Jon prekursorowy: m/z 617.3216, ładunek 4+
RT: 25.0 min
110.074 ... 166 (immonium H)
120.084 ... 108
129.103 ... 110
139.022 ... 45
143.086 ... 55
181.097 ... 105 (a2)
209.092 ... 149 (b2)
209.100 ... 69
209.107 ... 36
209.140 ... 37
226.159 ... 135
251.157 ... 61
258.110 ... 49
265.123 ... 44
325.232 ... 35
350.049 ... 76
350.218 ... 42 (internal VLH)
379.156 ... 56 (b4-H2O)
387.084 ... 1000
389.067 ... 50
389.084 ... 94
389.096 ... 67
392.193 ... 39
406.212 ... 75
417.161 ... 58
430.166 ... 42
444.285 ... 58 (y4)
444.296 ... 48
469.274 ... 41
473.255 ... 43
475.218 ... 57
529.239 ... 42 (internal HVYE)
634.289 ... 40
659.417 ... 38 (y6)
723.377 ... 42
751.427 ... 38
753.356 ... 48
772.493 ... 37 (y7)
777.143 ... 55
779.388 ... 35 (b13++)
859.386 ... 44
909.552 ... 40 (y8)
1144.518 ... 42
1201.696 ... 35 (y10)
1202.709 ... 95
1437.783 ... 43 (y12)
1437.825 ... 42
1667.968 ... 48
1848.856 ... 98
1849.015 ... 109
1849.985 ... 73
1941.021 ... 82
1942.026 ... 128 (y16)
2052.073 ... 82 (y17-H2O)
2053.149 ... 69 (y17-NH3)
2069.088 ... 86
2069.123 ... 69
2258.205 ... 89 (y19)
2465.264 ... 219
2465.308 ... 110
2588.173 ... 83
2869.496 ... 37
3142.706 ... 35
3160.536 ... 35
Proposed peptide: (-17.03)-QPSTQEYVLHVYEHLSKPKVT
Estimated probability: 0.90
Modifications: cyclisation to pyroglutamate on the N-terminus
Calculated monoisotopic mass: 2465.2591 Da
Intensity explained: 23%
Bond coverage: 8 of 20
Precursor neutral mass: 2465.257 Da
Order taken from the database: Q1-P2, S3-Q5, E6-L9, H10-V11, Y12-E13, S16-K17, P18-T21

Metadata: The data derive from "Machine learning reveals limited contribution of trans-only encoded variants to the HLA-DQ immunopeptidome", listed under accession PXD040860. The analysed material came from Homo sapiens. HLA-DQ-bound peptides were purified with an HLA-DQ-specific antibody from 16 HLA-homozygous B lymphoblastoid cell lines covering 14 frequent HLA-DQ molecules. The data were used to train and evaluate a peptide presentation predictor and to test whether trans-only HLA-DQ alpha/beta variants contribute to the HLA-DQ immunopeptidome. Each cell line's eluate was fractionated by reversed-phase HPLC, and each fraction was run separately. Experimental condition: run type: fraction series; strain: IHW09072; material: HLA-homozygous B lymphoblastoid cells; medium: RPMI with 15% fetal bovine serum and sodium pyruvate; extract: HLA-DQ-bound peptides (SPVL3 antibody affinity eluate); fraction: RP-HPLC fraction 24. Digestion enzyme: none used. Acquisition was done on TripleTOF 5600.